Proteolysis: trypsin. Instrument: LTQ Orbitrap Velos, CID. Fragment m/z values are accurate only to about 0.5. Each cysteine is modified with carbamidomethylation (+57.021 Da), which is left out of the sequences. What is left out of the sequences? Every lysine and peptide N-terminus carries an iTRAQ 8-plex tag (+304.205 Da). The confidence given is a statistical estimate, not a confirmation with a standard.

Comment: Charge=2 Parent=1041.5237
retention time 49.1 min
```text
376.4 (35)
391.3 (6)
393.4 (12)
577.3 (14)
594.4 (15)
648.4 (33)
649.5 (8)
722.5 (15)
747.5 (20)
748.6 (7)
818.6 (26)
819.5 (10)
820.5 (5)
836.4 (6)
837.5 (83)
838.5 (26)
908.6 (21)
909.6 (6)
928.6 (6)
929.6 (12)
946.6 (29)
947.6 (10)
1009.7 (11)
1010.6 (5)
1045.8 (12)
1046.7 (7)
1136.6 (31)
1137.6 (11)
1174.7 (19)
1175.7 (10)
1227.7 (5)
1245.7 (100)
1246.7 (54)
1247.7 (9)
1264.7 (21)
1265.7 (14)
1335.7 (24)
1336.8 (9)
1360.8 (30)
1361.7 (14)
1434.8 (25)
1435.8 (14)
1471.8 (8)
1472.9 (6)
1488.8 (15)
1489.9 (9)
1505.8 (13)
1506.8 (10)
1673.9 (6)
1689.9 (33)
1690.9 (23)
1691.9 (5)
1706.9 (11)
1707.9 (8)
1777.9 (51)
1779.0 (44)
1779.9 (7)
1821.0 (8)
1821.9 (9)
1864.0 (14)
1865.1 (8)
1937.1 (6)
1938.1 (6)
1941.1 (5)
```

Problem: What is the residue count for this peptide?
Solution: 16 residues long.

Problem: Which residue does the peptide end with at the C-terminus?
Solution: Residue: arginine (R).

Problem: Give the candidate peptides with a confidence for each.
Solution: AW(diox)QDAEVQAVASVESR
Posterior probability: 90%
Runners-up: none

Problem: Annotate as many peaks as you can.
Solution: 1245.7: y12+ | 837.5: b4+ | 1246.7: y12+ iso1 | 376.4: b1+ | 1689.9: y15-NH3+ | 648.4: y6+ | 1136.6: b7+ | 1360.8: y13+ | 946.6: y9+ | 838.5: b4+ iso1 | 818.6: y8+ | 1434.8: b10+ | 1335.7: b9+ | 1690.9: y15-NH3+ iso1 | 1264.7: b8+ | 908.6: b5+ | 747.5: y7+ | 1174.7: y11+ | 722.5: b3+ | 594.4: b2+ | 1488.8: y14+ | 1361.7: y13+ iso1 | 577.3: y5+ | 1435.8: b10+ iso1 | 1265.7: b8+ iso1 | 1505.8: b11+ | 1045.8: y10+ | 929.6: y9-NH3+ | 1009.7: a6+ | 1137.6: b7+ iso1 | 1706.9: y15+ | 1175.7: y11+ iso1 | 1506.8: b11+ iso1 | 947.6: y9+ iso1 | 1489.9: y14+ iso1 | 1821.9: b14+ iso1 | 1336.8: b9+ iso1 | 1471.8: y14-NH3+ | 1707.9: y15+ iso1 | 1821.0: b14+ | 649.5: y6+ iso1 | 748.6: y7+ iso1 | 1046.7: y10+ iso1 | 391.3: y3+ | 1472.9: y14-NH3+ iso1 | 909.6: b5+ iso1 | 1673.9: b13-H2O+ | 928.6: y9-H2O+ | 1691.9: b13+ | 1227.7: y12-H2O+